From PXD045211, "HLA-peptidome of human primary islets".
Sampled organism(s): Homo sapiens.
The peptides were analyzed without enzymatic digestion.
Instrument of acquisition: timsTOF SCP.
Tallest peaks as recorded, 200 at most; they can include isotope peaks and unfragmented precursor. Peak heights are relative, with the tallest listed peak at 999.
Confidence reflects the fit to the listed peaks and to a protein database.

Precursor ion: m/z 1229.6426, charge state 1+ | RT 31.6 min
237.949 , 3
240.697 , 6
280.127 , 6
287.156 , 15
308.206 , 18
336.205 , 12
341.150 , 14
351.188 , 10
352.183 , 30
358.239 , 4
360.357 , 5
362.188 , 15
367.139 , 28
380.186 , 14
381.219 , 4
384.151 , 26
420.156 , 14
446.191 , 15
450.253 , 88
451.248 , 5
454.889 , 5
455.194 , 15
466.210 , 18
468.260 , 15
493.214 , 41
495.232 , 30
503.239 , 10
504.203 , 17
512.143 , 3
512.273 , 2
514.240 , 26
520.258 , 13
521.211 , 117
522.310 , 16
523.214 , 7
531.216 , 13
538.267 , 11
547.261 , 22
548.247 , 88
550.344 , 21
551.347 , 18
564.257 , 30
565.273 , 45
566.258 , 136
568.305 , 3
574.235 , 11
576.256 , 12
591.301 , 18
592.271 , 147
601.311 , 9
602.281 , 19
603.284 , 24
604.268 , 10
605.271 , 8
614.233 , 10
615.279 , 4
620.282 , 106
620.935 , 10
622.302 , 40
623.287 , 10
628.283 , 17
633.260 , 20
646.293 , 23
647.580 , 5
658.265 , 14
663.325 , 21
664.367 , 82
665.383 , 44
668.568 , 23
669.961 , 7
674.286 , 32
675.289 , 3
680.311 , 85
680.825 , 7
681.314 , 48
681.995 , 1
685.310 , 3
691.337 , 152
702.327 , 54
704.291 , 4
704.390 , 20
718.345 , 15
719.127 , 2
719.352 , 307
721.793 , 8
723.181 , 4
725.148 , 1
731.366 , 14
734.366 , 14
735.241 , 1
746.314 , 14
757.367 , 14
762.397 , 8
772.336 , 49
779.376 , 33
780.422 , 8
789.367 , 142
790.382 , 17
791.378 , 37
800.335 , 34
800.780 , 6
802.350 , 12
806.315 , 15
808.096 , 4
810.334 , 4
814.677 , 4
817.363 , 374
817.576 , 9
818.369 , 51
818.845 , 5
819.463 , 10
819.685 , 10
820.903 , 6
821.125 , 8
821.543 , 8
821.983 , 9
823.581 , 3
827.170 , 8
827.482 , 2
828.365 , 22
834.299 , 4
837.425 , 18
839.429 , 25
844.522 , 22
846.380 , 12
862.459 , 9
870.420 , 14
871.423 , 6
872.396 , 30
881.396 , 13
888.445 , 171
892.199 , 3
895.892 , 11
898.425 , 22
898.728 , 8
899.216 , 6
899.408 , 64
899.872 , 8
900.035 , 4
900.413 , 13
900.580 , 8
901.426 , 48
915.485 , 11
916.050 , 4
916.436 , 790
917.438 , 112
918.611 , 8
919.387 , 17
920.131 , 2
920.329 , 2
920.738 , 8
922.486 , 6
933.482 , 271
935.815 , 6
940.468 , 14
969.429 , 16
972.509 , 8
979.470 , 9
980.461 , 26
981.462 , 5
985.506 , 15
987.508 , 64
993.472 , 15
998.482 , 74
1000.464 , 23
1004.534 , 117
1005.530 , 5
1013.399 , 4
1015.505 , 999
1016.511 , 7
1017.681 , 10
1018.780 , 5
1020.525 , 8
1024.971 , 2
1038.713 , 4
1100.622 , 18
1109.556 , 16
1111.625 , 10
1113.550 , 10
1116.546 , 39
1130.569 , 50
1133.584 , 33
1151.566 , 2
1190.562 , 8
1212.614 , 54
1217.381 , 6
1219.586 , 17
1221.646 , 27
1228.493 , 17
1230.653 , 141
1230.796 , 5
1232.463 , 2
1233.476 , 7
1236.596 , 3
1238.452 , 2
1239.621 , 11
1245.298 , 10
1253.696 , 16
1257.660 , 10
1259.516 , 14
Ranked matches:
1) PQAPGDNHVVPV (prob. 0.99)
PTMs: none
Chemical formula: C54H84N16O17
Theoretical neutral mass: 1228.6200 Da
Precursor mass error: +12.4 ppm
Share of listed intensity explained: 60%
Source protein: Major vault protein (MVP, Q14764)
Precursor neutral mass: 1228.635 Da
Stretches of unproven order: P1-Q2, P4-G5, P11-V12
Fragment ions: b(10) = 1015.505, b(9) = 916.436, b(8) = 817.363, y(9) = 933.482, a(9) = 888.445, a(8) = 789.367, b(6) = 566.258, internal-PGDNH = 521.211, y(10) = 1004.534, b(9) 13C = 917.438, internal-PGDNHV = 620.282, internal-NHVV = 450.253, b(6)-18 = 548.247, b(7) = 680.311, y(6) = 664.367, b(10)-17 = 998.482, y(10)-17 = 987.508, b(9)-17 = 899.408, precursor-17 = 1212.614, b(8) 13C = 818.369, b(7) 13C = 681.314, b(8)-17 = 800.335, y(7) = 779.376, internal-DNH = 367.139, internal-PGDN = 384.151, b(9)-18 = 898.425, y(5) = 550.344, internal-DNHV = 466.210, a(8) 13C = 790.382, internal-APGD = 341.150, b(9)-17 13C = 900.413, internal-HVV = 336.205, a(6) = 538.267, y(9)-18 = 915.485, y(7)-17 = 762.397, b(10) 13C = 1016.511, y(10) 13C = 1005.530, b(5) = 451.248